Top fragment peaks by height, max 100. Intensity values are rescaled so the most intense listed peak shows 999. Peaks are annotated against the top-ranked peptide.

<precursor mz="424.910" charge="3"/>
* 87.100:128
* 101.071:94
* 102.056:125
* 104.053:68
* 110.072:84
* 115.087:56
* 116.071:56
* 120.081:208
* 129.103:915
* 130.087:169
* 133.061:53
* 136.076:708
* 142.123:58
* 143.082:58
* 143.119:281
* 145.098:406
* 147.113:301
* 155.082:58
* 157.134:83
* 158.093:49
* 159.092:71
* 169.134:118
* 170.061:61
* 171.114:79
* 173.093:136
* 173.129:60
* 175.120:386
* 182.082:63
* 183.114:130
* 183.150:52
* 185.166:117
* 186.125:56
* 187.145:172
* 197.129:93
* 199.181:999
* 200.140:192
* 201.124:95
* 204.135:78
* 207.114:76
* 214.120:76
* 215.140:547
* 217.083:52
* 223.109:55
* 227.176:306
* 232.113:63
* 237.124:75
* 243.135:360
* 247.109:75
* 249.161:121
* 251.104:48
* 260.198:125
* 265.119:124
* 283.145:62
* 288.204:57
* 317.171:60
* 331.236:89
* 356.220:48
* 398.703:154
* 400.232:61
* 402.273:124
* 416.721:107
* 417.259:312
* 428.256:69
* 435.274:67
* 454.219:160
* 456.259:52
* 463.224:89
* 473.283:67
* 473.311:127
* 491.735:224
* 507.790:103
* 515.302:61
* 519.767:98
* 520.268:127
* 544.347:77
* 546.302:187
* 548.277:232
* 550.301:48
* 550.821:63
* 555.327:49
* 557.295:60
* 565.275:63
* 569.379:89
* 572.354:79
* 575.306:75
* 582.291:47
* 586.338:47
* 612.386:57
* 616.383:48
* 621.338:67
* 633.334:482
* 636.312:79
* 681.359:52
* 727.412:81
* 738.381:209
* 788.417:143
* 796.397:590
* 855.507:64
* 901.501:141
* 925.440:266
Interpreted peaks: y1 at 147.113, y2 at 260.198, y3 at 331.236, y4 at 402.273, y5 at 473.311, y6 at 544.347, y8 at 788.417, y9 at 901.501, y10^2 at 515.302, y11^2 at 550.821, y12^2 at 586.338, b2 at 173.093, y1-18 at 129.103, y1-17 at 130.087, b2-18 at 155.082, a2 at 145.098, imm(E) at 102.056
Candidate: TAAKIDEAAAALK, probability 90%
Modifications: none
Calculated mass: 1271.7085 Da
Backbone bonds with an ion: 11 of 12
Neutral mass: 1271.708 Da

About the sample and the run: Conditions of this sample: organism: mouse cecal microbiota; treatment: 100% U-13C glucose labelling; medium: deoxygenated M9 medium with 0.3 g/L sodium thioglycolate; setting: anaerobic incubation. The peptides result from digestion with trypsin. Setup: Orbitrap Fusion Lumos, HCD.